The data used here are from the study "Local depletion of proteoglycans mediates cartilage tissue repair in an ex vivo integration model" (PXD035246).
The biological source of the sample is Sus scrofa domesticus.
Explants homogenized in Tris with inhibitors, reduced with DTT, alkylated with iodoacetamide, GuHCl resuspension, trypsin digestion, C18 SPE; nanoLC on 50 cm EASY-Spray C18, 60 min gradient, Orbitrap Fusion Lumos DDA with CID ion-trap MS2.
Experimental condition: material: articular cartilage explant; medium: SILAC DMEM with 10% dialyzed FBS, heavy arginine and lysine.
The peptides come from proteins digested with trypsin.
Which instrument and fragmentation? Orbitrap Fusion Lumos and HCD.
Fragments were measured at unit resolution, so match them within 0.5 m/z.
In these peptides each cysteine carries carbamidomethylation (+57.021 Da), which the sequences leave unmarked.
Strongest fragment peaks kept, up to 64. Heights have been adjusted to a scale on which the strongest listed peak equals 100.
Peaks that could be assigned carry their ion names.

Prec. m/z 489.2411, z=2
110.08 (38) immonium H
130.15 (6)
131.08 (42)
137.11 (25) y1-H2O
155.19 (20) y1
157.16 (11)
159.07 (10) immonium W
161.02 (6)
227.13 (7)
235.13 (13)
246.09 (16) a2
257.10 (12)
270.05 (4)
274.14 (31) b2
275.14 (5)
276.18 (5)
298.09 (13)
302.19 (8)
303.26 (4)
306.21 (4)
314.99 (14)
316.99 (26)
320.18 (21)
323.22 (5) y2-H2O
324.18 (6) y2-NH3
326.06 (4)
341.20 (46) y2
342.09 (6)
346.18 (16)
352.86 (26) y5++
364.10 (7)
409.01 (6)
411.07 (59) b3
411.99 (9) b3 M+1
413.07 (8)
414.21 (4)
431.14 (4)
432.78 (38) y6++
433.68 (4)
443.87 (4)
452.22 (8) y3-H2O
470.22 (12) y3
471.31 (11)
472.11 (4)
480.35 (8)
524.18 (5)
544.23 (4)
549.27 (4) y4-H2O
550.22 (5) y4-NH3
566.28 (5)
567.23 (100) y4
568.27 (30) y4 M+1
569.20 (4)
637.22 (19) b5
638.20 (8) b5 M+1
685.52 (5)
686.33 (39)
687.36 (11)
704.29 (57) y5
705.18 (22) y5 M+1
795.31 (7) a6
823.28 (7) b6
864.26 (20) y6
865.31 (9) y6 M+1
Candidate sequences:
* LCHPEWK(+8) [99%]
Mods: a heavy SILAC label on K7; Elemental formula: C38[13C]6H64N10[15N]2O11S; Monoisotopic mass: 976.4680 Da; Error: -0.4 ppm; Matched intensity: 64%; Cleavages seen: 6 of 6; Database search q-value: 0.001; Neutral mass: 976.468 Da; Order not shown by the fragments: none